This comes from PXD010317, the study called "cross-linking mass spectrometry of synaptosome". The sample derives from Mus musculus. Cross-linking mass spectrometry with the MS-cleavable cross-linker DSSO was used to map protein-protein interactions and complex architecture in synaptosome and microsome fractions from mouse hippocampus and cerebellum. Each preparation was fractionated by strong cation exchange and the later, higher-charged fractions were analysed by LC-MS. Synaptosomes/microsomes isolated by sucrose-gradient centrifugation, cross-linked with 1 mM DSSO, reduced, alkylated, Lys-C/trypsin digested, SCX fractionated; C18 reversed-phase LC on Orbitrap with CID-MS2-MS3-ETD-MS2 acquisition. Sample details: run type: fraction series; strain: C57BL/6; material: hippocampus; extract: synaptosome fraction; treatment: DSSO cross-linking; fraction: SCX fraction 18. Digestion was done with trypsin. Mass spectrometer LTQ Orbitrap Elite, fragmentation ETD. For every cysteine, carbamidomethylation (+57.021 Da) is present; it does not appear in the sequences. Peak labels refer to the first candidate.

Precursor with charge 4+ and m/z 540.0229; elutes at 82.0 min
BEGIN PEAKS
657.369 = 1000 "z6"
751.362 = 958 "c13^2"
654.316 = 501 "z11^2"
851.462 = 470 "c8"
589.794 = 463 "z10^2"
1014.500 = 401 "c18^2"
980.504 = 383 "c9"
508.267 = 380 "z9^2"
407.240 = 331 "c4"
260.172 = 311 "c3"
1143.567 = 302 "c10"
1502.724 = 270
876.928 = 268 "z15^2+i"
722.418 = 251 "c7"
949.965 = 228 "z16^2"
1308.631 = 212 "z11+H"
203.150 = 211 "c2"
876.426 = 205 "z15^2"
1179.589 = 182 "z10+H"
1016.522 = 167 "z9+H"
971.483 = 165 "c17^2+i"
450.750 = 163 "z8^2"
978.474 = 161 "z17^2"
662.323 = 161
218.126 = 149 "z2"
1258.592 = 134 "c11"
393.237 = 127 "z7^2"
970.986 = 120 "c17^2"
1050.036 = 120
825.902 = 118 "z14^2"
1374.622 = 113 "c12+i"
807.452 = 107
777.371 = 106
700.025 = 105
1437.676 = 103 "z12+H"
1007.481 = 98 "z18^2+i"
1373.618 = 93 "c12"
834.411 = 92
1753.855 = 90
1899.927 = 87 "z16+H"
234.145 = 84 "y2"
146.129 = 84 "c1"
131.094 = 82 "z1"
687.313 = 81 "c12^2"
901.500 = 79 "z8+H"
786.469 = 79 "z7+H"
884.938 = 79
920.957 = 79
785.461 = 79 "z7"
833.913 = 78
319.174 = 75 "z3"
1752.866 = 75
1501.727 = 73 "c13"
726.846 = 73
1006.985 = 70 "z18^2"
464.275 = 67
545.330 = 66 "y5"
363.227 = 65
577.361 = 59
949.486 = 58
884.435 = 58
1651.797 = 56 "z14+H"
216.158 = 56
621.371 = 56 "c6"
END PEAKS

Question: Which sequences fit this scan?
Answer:
#1 KGGFTLTEEYDDKQPLTSK, 99%

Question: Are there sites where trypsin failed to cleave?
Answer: The peptide has 2, after K1 and K13.

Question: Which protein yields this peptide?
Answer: J domain-containing protein (Slc8a1, Q8BXB3), residues 527 to 545.